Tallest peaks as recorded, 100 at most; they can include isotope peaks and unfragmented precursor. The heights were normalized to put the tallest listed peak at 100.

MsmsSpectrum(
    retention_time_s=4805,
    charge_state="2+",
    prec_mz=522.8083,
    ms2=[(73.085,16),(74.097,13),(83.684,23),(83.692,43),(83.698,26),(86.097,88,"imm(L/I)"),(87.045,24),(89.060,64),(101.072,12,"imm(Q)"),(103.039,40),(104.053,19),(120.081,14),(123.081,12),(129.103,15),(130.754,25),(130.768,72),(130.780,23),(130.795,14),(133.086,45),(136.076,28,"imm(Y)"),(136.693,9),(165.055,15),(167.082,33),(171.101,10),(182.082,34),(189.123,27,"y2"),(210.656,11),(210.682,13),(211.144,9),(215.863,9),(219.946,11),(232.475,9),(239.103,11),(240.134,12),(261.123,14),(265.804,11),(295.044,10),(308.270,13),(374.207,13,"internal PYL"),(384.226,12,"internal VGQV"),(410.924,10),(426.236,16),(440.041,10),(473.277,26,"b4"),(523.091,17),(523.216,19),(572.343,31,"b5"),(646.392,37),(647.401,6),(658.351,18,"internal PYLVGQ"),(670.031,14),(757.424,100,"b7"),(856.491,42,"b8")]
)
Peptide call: VPYLVGQVVA 90%
Chemical formula: C50H81N11O13
Calculated mass: 1043.6015 Da
Error: +0.5 ppm
Cleavages seen: 4 of 9
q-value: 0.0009
Taxon: Homo sapiens
Residues whose order the peaks leave open: V1-L4, G6-Q7, V9-A10

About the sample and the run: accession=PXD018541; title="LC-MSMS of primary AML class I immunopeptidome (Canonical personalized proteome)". This sample is of Homo sapiens origin. The sample: material: leukemic blasts; clinical group: acute myeloid leukemia; extract: MHC class I peptides. Was there a digestion step? No, the peptides were measured without protease treatment. MS instrument: Q Exactive HF.